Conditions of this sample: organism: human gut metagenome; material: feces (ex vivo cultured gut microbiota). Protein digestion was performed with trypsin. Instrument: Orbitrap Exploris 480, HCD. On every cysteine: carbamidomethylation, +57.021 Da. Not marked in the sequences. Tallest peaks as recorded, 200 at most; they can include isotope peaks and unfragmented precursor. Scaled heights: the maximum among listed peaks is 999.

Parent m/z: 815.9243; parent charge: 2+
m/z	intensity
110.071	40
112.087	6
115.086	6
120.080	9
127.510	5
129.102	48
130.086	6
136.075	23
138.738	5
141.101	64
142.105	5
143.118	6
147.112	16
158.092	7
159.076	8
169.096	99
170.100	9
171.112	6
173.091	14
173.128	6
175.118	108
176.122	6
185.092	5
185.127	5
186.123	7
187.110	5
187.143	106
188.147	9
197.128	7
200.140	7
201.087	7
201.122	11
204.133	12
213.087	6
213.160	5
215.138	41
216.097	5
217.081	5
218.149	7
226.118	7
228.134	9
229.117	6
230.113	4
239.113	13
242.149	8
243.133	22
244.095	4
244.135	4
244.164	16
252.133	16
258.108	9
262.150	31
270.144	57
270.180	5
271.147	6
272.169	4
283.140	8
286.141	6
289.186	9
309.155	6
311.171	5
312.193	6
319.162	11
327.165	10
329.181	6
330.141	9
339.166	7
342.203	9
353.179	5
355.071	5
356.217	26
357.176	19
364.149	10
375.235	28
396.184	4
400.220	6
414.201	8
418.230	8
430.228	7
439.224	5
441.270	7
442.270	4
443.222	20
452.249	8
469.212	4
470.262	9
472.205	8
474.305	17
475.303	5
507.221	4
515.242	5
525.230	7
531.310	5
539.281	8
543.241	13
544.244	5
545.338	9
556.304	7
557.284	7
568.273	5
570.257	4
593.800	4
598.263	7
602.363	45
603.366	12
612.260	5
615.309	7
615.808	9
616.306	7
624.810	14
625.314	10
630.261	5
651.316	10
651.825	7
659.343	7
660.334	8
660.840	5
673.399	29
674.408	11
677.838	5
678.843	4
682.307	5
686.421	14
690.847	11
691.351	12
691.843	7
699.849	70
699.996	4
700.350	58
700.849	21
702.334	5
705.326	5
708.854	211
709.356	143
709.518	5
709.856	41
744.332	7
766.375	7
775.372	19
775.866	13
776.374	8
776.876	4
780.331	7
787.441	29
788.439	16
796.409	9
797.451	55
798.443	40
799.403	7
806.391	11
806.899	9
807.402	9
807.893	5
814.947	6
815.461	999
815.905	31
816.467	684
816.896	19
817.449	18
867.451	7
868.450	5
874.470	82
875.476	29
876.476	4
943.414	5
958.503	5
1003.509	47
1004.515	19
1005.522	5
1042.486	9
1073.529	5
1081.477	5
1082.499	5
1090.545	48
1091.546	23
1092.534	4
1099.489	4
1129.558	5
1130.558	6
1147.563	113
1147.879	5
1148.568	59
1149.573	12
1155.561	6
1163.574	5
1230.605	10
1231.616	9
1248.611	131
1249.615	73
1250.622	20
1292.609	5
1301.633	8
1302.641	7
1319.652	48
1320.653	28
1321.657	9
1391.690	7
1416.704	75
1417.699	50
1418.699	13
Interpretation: TLPATGSESNAGAVISR
Confidence: 99%
Modified residues: none; Cleavages seen: 15 of 16; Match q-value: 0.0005; Precursor neutral mass: 1629.834 Da; Specificity: one end was not made by the enzyme
Identified fragments:
  112.087 imm R-NH3
  141.101 int(PA-CO)
  142.105 int(PA-CO) iso1
  143.118 int(AV-CO)
  158.092 y1-NH3
  159.076 int(TG)
  169.096 int(PA)
  170.100 int(PA) iso1
  171.112 int(AV)
  173.091 int(AT)
  173.128 int(IS-CO)
  175.118 y1
  176.122 y1 iso1
  187.143 a2
  188.147 a2 iso1
  197.128 b2-H2O
  201.122 int(IS)
  213.160 int(VI)
  215.138 b2
  217.081 int(SE)
  228.134 int(GAV)
  230.113 int(ATG)
  252.133 int(PAT-H2O)
  262.150 y2
  270.144 int(PAT)
  271.147 int(PAT) iso1
  312.193 b3
  327.165 int(PATG)
  330.141 int(SNAG)
  375.235 y3
  474.305 y4
  543.241 int(PATGSE)
  544.244 int(PATGSE) iso1
  545.338 y5
  602.363 y6
  603.366 y6 iso1
  615.808 y13-H2O^2
  616.306 y13-H2O^2 iso1
  624.810 y13^2
  625.314 y13^2 iso1
  651.316 y14-H2O^2
  660.334 y14^2
  660.840 y14^2 iso1
  673.399 y7
  674.408 y7 iso1
  699.849 y15-H2O^2
  700.350 y15-H2O^2 iso1
  700.849 y15-H2O^2 iso2
  708.854 y15^2
  709.356 y15^2 iso1
  709.856 y15^2 iso2
  787.441 y8
  788.439 y8 iso1
  874.470 y9
  875.476 y9 iso1
  876.476 y9 iso2
  1003.509 y10
  1004.515 y10 iso1
  1005.522 y10 iso2
  1073.529 y11-NH3
  1090.545 y11
  1091.546 y11 iso1
  1129.558 y12-H2O
  1130.558 y12-H2O iso1
  1147.563 y12
  1148.568 y12 iso1
  1149.573 y12 iso2
  1230.605 y13-H2O
  1231.616 y13-H2O iso1
  1248.611 y13
  1249.615 y13 iso1
  1250.622 y13 iso2
  1301.633 y14-H2O
  1302.641 y14-H2O iso1
  1319.652 y14
  1320.653 y14 iso1
  1321.657 y14 iso2
  1416.704 y15
  1417.699 y15 iso1
  1418.699 y15 iso2